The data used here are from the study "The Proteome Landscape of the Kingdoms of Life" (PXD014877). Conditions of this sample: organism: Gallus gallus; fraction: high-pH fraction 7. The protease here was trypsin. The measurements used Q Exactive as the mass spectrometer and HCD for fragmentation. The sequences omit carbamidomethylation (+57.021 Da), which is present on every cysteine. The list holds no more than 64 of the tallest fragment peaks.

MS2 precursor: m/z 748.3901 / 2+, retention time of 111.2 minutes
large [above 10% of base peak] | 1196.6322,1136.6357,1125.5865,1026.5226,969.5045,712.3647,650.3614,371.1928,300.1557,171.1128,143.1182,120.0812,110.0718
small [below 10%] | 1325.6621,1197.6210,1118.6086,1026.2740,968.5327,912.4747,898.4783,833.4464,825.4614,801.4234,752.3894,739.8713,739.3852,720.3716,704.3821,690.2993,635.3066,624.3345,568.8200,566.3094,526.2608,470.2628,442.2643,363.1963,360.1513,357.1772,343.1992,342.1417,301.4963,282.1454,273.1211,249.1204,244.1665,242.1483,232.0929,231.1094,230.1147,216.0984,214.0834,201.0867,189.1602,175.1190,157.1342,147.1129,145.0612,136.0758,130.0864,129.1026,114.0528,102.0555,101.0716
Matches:
#1 GIEAVGGSLSVYSTR	99%
Monoisotopic mass: 1494.7678 Da
Backbone bonds with an ion: 11 of 14
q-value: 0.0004
Residues the ladder does not order: G1-I2, S10-V11, S13-T14
Annotated peaks:
ion	m/z
imm(E)	102.0555
imm(Y)	136.0758
a2	143.1182
internal GS	145.0612
b2	171.1128
y1	175.1190
internal EA	201.0867
b3-18	282.1454
b3	300.1557
a4	343.1992
internal EAVG	357.1772
y3	363.1963
b4	371.1928
a5	442.2643
b5	470.2628
y4	526.2608
y6	712.3647
prec-18^2+	739.3852
prec-17^2+	739.8713
y7	825.4614
y8	912.4747
y9	969.5045
y10	1026.5226
y11	1125.5865
y12	1196.6322
y13	1325.6621